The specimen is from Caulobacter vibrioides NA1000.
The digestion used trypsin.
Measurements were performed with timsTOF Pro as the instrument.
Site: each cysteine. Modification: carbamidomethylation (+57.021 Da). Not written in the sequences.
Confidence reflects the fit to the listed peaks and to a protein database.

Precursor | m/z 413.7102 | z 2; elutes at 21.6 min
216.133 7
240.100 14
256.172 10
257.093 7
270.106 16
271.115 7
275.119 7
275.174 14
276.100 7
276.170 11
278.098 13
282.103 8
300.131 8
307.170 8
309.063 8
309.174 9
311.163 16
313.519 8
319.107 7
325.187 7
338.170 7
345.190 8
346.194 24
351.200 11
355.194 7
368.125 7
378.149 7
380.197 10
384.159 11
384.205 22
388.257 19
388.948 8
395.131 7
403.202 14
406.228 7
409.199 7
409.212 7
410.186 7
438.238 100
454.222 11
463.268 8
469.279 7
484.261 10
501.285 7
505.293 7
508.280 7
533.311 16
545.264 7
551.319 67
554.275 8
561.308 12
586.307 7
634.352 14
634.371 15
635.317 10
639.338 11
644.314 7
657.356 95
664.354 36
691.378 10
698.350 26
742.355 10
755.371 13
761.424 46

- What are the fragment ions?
  438.238 y4+
551.319 y5+ +I
698.350 y6+ +M[Oxidation]
755.371 y7+ +G
276.100 b3+ +AGM[Oxidation]
216.133 y2-H2O+
533.311 y5-H2O+
634.352 y6-CH4SO+
691.378 y7-CH4SO+
325.187 b4-CH4SO+

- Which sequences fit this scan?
  1. AGM[Oxidation]IGFSK: confident, 99%

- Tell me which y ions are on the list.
  y4, y5, y6 and y7.

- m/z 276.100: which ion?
  The peak at m/z 276.100 is assigned to b3+, which represents the first 3 residues (AGM), charge 1+.

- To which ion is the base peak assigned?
  m/z 438.238 represents y4+, namely the last 4 residues (GFSK), charge 1+.